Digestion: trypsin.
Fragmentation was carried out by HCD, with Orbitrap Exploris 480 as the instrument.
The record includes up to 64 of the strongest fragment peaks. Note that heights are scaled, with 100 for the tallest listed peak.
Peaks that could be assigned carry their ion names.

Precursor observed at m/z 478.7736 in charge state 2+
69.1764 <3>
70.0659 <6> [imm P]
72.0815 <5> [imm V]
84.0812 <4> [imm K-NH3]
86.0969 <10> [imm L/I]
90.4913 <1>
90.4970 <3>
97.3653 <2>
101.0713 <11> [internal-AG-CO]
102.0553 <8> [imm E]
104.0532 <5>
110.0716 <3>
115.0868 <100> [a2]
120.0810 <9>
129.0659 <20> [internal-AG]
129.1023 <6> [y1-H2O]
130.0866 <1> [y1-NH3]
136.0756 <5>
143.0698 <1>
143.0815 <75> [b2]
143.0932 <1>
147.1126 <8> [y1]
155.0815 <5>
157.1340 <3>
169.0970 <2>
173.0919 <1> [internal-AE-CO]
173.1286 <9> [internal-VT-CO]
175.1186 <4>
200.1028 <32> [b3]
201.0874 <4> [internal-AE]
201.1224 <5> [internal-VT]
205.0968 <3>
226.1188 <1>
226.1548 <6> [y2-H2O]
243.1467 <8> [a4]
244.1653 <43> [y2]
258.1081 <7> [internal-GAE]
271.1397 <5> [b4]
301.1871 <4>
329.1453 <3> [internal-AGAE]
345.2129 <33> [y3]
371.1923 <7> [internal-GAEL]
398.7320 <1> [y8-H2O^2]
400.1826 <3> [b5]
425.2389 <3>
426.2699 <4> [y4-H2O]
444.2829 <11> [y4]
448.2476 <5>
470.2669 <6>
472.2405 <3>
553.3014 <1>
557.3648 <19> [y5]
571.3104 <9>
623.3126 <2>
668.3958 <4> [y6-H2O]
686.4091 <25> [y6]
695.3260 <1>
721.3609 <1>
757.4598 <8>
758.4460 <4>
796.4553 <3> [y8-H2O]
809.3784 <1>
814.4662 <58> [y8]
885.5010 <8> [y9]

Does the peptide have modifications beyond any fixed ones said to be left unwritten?
Nope.

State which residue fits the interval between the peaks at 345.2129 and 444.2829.
Gap: 99.0700 | Match: valine (V) | Residue mass: 99.0684

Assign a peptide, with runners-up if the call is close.
AAGAELVTPK
Confidence: confident, 99%

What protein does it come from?
Transcription antitermination protein NusB (nusB, A1B2A9), residues 114 to 123.

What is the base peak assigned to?
mz=115.0868; ion=a2; description=the first 2 residues (AA), charge 1+, minus CO